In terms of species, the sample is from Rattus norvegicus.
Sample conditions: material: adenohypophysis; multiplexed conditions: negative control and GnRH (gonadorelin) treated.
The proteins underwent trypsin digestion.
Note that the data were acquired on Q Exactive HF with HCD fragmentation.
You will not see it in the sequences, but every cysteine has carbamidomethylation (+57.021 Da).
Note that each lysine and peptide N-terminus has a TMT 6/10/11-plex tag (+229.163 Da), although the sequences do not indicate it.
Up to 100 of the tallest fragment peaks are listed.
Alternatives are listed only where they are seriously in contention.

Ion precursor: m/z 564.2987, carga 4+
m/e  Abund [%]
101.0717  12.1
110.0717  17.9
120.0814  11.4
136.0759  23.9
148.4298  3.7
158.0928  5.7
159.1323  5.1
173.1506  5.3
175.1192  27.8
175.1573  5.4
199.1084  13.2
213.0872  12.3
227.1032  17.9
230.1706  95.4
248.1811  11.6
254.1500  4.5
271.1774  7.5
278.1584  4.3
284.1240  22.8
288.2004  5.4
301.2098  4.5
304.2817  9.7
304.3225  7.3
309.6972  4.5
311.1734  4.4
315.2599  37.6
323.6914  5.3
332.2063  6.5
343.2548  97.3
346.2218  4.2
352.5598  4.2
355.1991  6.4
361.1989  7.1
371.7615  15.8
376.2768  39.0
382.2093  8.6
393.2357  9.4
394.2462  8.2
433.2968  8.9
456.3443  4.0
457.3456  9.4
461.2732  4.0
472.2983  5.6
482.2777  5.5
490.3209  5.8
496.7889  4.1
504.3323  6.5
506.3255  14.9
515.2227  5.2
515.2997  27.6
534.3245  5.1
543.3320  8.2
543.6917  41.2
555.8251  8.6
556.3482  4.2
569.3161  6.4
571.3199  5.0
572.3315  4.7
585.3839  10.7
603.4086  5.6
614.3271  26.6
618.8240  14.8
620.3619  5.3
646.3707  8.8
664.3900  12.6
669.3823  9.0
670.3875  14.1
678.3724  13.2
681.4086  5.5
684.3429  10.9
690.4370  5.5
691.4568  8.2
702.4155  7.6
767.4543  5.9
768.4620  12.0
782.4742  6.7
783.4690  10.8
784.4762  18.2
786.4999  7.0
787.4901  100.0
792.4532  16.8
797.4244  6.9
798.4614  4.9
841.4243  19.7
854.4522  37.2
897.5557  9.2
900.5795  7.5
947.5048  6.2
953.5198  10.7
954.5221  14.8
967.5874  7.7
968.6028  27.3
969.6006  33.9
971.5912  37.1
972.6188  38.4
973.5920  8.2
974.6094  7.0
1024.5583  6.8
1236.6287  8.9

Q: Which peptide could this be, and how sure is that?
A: YLGTQPEPDAVGLDSGHIR, confident

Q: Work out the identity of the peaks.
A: Q immonium 101.0717, H immonium 110.0717, Y immonium 136.0759, y1-NH3 158.0928, y1 175.1192, whole tag 230.1706, y2-NH3 271.1774, y2 288.2004, b1 393.2357, y4 482.2777, b2 506.3255, y5 569.3161, y12++ 618.8240, b4-H2O 646.3707, b4 664.3900, y6 684.3429, b5 792.4532, y7 797.4244, y8 854.4522, y9 953.5198, y10 1024.5583, y12 1236.6287